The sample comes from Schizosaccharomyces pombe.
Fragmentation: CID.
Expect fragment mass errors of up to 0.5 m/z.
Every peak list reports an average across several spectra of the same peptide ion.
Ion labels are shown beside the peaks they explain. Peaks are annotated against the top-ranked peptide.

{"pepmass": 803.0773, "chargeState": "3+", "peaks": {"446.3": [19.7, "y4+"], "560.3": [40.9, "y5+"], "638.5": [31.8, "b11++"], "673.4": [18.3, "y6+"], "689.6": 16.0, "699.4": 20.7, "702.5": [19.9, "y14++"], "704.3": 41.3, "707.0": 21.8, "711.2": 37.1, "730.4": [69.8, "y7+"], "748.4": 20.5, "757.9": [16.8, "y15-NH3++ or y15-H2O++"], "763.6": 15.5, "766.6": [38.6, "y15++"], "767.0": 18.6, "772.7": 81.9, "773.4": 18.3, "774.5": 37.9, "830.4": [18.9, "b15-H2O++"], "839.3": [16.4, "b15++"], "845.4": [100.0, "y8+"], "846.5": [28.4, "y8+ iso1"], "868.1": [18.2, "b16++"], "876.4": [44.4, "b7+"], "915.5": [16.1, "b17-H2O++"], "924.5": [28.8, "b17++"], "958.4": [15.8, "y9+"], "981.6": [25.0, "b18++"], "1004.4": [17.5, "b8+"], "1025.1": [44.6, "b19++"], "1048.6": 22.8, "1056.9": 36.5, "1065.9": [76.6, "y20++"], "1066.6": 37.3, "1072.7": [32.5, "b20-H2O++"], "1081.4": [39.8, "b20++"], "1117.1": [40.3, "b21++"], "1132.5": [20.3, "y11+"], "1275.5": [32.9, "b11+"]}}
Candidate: IYPEEMIQTGISSIDGLNSIAR (99%)
PTMs: none | Formula: C104H171N27O36S | Calculated monoisotopic mass: 2406.2101 Da | Taxon: Schizosaccharomyces pombe